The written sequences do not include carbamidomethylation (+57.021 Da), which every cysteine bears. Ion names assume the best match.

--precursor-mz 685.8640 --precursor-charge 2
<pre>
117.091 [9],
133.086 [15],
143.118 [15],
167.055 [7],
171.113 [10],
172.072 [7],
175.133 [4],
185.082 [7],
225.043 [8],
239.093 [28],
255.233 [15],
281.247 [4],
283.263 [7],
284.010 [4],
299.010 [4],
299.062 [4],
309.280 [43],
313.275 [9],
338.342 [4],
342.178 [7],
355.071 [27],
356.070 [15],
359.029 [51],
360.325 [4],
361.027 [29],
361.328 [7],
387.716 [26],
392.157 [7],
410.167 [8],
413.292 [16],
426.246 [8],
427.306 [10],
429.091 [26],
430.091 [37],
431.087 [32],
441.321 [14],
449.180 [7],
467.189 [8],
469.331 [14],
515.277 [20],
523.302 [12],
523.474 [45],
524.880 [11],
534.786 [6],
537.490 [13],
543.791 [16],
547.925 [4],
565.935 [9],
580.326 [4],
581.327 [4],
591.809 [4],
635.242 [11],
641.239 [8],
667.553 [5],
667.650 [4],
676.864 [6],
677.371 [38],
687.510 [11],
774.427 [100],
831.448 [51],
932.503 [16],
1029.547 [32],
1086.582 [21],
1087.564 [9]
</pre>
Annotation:
426.246 y4
523.302 y5 +P
580.326 y6 +G
677.371 y7 +P
774.427 y8 +P
387.716 y8++
831.448 y9 +G
932.503 y10 +T
1029.547 y11 +P
515.277 y11++
1086.582 y12 +G
543.791 y12++
171.113 b2 +GL
342.178 b4 +NG
534.786 y12-H2O++
591.809 y13-H2O++
143.118 a2
676.864 precursor-H2O++
Proposed peptide: GLNGPTGPPGPPGPR - 0.99
PTMs: none; Chemical formula: C60H95N19O18; Backbone bonds with an ion: 10 of 14; Taxon: Homo sapiens; Measured neutral mass: 1369.713 Da; Residues the ladder does not order: G1-L2, P12-R15

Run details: The sample was obtained from Homo sapiens. Proteins were subjected to digestion with trypsin. Fragmentation = HCD.